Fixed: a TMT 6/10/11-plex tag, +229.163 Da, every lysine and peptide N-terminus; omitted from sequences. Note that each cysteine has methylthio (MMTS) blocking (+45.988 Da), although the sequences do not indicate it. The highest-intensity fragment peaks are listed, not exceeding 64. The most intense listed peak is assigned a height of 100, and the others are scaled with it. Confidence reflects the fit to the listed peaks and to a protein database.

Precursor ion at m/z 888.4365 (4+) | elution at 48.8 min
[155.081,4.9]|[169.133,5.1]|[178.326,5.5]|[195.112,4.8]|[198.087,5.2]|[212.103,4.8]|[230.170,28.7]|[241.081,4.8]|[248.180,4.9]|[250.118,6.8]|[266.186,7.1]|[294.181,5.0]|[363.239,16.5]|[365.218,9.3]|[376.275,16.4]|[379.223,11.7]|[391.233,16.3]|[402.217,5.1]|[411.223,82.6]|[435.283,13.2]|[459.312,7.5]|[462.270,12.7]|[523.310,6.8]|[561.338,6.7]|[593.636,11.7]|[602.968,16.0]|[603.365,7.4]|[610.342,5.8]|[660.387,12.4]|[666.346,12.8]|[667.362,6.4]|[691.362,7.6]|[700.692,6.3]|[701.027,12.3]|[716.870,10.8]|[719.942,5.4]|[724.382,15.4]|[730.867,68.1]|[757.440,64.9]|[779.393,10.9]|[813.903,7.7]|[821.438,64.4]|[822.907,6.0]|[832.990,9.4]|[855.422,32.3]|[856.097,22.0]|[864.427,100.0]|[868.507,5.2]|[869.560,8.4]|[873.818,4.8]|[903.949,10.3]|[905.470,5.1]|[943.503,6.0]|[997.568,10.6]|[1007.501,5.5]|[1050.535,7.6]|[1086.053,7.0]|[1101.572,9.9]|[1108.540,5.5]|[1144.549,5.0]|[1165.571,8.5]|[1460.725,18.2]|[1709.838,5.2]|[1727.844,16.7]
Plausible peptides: {"AGGPKPCSEEPST(+79.97)PPPVAVGTGEPGGSM(+15.99)K": "70%", "AGGPKPCSEEPS(+79.97)TPPPVAVGTGEPGGSM(+15.99)K": "30%"}
Too few site-determining ions to place the modification firmly.
Protein's organism: Mus musculus | Observed mass: 3549.717 Da
Marked peaks, assuming the first: 155.081 int(GP); 195.112 int(PP); 212.103 int(GGP); 230.170 tag ion; 294.181 int(PPV); 365.218 int(PPVA); 376.275 y1+; 379.223 y6-CH4SO++; 391.233 int(PPPV); 402.217 y6-H2O++; 411.223 y6++; 435.283 b5++; 459.312 y2-CH4SO+; 462.270 int(PPPVA); 523.310 y2+; 561.338 int(PPPVAV); 603.365 y4-CH4SO+; 610.342 y3+; 660.387 y5-CH4SO+; 666.346 b9++; 667.362 y4+; 724.382 y5+; 730.867 b10++; 757.440 y6-CH4SO+; 779.393 b11++; 813.903 b12-H2O++; 821.438 y6+; 822.907 b12++; 864.427 b13-H3PO4++; 869.560 b5+; 943.503 y8-CH4SO+; 1007.501 y8+; 1101.572 y10-CH4SO+; 1108.540 y9+; 1165.571 y10+; 1460.725 b10+; 1727.844 b13-H3PO4+

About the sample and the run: Species of origin: Mus musculus. Sample conditions: strain: C57BL/6J; material: quadriceps muscle; extract: TiO2 phosphopeptide enrichment (acetyl-lysine flow-through); sex: female; mixed groups: young, aged, aged + Corylin, pooled reference. Digestion was done with trypsin. MS/MS acquired on Orbitrap Fusion Lumos.